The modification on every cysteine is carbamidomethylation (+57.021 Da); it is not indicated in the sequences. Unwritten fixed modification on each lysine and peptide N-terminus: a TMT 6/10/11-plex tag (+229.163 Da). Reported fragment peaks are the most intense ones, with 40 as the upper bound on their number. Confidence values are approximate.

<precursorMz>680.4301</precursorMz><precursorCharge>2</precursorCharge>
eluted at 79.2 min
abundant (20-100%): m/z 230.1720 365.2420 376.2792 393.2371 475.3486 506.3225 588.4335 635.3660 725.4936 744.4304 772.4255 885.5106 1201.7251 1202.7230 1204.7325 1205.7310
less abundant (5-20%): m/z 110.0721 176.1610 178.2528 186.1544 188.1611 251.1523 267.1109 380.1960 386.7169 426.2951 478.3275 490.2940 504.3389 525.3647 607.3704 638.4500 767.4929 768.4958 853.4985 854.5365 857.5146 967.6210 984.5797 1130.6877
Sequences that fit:
* YLEHLVK (99%)
Theoretical neutral mass: 1358.8328 Da
Error: +9.5 ppm
Share of listed intensity explained: 76%
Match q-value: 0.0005
Protein's organism: Desulfitobacterium hafniense
Measured neutral mass: 1358.846 Da
Explained peaks: {"110.0721": "immonium H", "230.1720": "cleaved tag", "251.1523": "internal-HL", "267.1109": "internal-EH", "365.2420": "a(1)", "376.2792": "y(1)", "380.1960": "internal-LEH", "386.7169": "b(4)++", "393.2371": "b(1)", "475.3486": "y(2)", "478.3275": "a(2)", "506.3225": "b(2)", "588.4335": "y(3)", "607.3704": "a(3)", "635.3660": "b(3)", "725.4936": "y(4)", "744.4304": "a(4)", "772.4255": "b(4)", "854.5365": "y(5)", "857.5146": "a(5)", "885.5106": "b(5)", "967.6210": "y(6)", "984.5797": "b(6)"}

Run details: Sample: Desulfitobacterium hafniense DCB-2. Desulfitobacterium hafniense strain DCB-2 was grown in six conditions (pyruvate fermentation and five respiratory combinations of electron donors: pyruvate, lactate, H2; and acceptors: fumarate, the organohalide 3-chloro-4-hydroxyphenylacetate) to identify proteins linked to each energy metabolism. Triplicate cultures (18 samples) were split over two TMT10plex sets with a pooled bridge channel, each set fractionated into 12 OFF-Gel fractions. The sample: strain: DCB-2; material: cells; extract: OFF-Gel peptide fraction; fraction: 09. Peptides were produced with trypsin as the protease. Run on Orbitrap Fusion Lumos, fragmented with HCD.